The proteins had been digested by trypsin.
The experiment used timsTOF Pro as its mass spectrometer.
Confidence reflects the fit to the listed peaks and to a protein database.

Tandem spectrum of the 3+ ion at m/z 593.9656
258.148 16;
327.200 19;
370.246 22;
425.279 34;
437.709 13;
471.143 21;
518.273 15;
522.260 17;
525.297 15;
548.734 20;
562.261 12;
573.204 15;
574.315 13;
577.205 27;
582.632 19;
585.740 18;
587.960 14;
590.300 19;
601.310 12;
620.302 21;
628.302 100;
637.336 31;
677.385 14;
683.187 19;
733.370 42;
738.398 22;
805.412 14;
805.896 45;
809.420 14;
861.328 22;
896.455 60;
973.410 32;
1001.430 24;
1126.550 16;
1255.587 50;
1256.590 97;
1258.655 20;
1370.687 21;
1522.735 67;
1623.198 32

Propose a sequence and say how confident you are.
- AVSGPIPDFSATPDLHR - confident, 99%

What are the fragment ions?
y5: 637.336
y6: 738.398
y7: 809.420
y8: 896.455
y9++: 522.260
y11: 1255.587
y11++: 628.302
y13++: 733.370
y14: 1522.735
y15++: 805.412
b3: 258.148
b6: 525.297
y5-NH3: 620.302
parent-H2O+++: 587.960

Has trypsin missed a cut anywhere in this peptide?
Count: 0.